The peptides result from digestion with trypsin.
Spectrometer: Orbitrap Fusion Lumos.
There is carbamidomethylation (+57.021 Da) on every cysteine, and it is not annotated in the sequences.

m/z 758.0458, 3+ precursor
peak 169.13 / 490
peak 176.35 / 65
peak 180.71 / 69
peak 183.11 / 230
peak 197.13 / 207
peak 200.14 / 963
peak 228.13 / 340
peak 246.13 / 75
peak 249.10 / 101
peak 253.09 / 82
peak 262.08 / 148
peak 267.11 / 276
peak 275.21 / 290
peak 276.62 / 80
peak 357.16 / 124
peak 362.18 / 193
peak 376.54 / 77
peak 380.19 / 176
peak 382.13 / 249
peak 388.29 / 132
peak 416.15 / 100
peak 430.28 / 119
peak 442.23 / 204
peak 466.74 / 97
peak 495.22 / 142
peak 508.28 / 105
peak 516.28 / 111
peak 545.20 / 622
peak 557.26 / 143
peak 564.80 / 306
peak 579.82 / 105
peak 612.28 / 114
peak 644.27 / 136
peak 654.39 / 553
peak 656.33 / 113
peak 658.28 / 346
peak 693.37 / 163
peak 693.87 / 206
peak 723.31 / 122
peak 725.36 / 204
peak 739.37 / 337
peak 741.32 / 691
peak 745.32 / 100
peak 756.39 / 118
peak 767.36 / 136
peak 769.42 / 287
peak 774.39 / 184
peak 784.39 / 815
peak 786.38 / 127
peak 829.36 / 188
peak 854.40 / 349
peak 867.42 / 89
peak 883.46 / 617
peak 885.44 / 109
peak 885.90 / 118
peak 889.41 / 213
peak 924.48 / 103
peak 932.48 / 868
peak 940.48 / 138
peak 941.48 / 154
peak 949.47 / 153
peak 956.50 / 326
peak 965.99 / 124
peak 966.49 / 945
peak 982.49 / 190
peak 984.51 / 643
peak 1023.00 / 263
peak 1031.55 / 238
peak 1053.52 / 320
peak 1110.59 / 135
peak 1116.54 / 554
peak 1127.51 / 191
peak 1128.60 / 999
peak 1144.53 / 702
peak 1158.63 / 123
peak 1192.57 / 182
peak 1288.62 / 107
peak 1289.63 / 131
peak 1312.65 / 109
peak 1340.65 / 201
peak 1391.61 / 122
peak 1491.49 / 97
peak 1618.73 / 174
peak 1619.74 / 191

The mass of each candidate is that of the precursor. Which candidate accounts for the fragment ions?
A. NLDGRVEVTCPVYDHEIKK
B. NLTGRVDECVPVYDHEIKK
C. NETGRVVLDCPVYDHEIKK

A.

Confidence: 0.99
Peak annotations:
mz,ion
275.21,y2
388.29,y3
654.39,y5
769.42,y6
932.48,y7
466.74,y7++
1031.55,y8
516.28,y8++
1128.60,y9
564.80,y9++
1288.62,y10
1023.00,y17++
228.13,b2
784.39,b7
883.46,b8
442.23,b8++
984.51,b9
1144.53,b10
1340.65,b12
1110.59,y9-H2O
767.36,b7-NH3
966.49,b9-H2O
1127.51,b10-NH3
200.14,a2
756.39,a7
1116.54,a10
1312.65,a12
169.13,PV-CO internal
197.13,PV internal
249.10,HE-H2O internal
253.09,DH internal
262.08,TC internal
267.11,HE internal
357.16,CPV internal
362.18,HEI-H2O internal
380.19,HEI internal
382.13,DHE internal
416.15,YDH internal
495.22,DHEI internal
508.28,HEIK internal
545.20,YDHE internal
612.28,PVYDH internal
741.32,PVYDHE internal
1289.63,y10 iso1